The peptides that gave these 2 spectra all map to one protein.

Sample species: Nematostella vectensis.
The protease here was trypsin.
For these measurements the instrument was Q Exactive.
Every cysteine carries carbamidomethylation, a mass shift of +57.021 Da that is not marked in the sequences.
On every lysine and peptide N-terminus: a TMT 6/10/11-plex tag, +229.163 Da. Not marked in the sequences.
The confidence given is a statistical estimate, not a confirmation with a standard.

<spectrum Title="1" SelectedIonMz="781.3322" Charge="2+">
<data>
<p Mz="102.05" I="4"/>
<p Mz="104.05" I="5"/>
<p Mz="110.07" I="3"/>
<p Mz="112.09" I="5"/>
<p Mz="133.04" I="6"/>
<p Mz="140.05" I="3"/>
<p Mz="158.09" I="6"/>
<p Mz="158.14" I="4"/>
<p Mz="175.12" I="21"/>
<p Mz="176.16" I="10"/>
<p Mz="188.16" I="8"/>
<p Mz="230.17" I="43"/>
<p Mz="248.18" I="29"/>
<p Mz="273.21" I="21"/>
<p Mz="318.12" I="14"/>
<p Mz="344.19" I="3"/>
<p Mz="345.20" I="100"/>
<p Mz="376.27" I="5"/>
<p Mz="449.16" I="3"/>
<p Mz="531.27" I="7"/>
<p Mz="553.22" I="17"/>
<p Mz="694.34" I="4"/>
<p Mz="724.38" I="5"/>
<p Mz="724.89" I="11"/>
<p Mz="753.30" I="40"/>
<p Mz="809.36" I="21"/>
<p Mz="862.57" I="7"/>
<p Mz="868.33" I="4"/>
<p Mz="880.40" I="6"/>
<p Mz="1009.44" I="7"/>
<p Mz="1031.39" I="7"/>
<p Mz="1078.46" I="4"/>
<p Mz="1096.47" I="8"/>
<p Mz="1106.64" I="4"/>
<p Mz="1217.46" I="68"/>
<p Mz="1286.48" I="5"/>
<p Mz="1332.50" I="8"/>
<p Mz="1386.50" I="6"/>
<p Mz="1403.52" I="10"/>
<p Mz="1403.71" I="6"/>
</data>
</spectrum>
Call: N(deam)WYDAESMCR 99%
Assigned peaks: 175.12 [y1]; 553.22 [y4]; 753.30 [y6]; 868.33 [y7]; 1031.39 [y8]; 1217.46 [y9]; 345.20 [b1]; 531.27 [b2]; 694.34 [b3]; 809.36 [b4]; 880.40 [b5]; 1009.44 [b6]; 1096.47 [b7]; 158.09 [y1-NH3]; 318.12 [y2-NH3]; 449.16 [y3-NH3]; 1078.46 [b7-H2O]; 102.05 [imm(E)]; 104.05 [imm(M)]; 112.09 [imm(R-NH3)]; 133.04 [imm(C(cam))]; 230.17 [whole tag]

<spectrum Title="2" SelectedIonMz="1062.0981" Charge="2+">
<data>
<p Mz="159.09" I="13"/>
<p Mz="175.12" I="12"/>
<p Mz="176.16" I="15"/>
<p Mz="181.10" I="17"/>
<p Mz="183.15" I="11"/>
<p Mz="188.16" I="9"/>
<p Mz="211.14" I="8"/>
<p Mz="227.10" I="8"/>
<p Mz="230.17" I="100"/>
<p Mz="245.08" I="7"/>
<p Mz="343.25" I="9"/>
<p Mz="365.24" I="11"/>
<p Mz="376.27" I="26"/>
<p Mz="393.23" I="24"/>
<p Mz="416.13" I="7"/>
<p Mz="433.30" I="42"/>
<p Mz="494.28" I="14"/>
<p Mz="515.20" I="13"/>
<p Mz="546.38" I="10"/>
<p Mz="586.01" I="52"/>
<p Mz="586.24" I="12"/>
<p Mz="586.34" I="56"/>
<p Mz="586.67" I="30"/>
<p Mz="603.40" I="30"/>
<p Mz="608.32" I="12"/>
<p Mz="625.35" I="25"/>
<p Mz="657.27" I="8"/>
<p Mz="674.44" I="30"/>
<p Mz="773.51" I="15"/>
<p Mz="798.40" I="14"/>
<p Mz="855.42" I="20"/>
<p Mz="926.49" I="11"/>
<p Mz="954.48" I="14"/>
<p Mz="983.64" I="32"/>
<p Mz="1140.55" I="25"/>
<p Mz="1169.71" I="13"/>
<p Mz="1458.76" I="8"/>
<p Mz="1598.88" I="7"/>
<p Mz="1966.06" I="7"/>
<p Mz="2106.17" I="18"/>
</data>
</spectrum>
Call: YTNW(kyn)GVGEPIVAGIGK 90%
Assigned peaks: 376.27 [y1]; 433.30 [y2]; 546.38 [y3]; 603.40 [y4]; 674.44 [y5]; 773.51 [y6]; 983.64 [y8]; 1169.71 [y10]; 393.23 [b1]; 494.28 [b2]; 608.32 [b3]; 798.40 [b4]; 855.42 [b5]; 954.48 [b6]; 1140.55 [b8]; 365.24 [a1]; 926.49 [a6]; 183.15 [int PI-CO]; 211.14 [int PI]; 227.10 [int EP]; 159.09 [imm(W)]; 230.17 [whole tag]

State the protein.
C-type lectin domain-containing protein (NEMVEDRAFT_v1g66344, A7RGE2).

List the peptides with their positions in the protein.
NWYDAESMCR (21-30), YTNWGVGEPIVAGIGK (82-97).

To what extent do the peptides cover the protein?
That is 26 of 126 residues, so 21%.